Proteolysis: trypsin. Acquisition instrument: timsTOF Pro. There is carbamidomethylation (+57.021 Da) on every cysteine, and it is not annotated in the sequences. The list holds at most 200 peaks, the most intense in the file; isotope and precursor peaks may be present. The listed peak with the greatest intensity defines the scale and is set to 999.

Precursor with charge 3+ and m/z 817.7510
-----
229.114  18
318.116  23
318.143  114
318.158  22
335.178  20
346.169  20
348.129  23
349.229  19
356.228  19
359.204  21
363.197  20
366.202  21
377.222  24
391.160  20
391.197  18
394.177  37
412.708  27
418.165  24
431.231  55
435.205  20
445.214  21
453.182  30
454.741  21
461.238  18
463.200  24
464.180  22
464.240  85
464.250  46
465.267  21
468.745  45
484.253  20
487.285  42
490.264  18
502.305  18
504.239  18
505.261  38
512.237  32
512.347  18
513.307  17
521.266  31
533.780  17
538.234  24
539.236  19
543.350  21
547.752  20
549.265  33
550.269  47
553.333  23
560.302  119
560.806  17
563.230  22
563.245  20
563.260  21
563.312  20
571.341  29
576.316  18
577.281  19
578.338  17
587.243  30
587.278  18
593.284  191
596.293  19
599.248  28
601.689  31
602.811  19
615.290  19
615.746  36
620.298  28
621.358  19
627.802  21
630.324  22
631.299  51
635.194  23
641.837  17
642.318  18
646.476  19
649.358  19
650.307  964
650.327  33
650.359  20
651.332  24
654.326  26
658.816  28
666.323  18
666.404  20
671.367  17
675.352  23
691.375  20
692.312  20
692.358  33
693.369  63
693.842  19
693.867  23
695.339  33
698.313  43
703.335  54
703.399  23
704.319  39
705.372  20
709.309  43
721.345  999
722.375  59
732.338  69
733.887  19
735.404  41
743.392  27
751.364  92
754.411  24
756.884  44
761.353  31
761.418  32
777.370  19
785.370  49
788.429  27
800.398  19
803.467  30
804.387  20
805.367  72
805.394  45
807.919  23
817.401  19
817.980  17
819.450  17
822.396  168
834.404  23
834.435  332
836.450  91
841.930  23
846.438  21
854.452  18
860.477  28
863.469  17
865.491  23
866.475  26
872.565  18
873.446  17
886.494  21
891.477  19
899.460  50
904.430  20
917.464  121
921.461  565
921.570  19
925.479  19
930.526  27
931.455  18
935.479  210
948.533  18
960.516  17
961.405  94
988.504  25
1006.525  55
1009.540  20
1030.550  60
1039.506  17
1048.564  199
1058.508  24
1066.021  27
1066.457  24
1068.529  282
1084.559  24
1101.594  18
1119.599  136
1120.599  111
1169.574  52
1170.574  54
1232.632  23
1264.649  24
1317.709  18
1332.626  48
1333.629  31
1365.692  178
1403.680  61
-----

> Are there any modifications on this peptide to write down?
No, none to report.

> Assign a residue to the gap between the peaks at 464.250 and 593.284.
The spacing of 129.034 matches glutamate (E), whose residue mass is 129.043.

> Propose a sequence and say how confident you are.
- LGNTYTTALLAYTFSLAGETSTR [0.99]

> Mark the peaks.
y3 at 363.197; y4 at 464.250; y5 at 593.284; y7 at 721.345; y8 at 834.435; y9 at 921.461; y9²⁺ at 461.238; y10 at 1068.529; y11 at 1169.574; y12 at 1332.626; y13 at 1403.680; b5 at 549.265; b6 at 650.307; b7 at 751.364; b8 at 822.396; b9 at 935.479; b10 at 1048.564; b11 at 1119.599; y3-NH3 at 346.169; y7-H2O at 703.335; y7-NH3 at 704.319; y9-NH3 at 904.430; y16-H2O²⁺ at 841.930; b8-H2O at 804.387; b8-NH3 at 805.367; b9-H2O at 917.464; b10-H2O at 1030.550; b11-H2O at 1101.594; b12-H2O at 1264.649; b13-H2O at 1365.692; b11 isotope at 1120.599; y11 isotope at 1170.574; y12 isotope at 1333.629

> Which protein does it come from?
Alpha-2-macroglobulin-like (LOC113054717, A0A6P6KVE8, Carassius auratus), residues 1143 to 1165; it is shared, with other genes numbering 10.

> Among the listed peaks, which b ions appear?
b5, b6, b7, b8, b9, b10 and b11.

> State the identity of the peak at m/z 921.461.
The ion y9 accounts for m/z 921.461: the last 9 residues (SLAGETSTR), charge 1+.

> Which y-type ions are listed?
y3, y4, y5, y7, y8, y9, y10, y11, y12 and y13.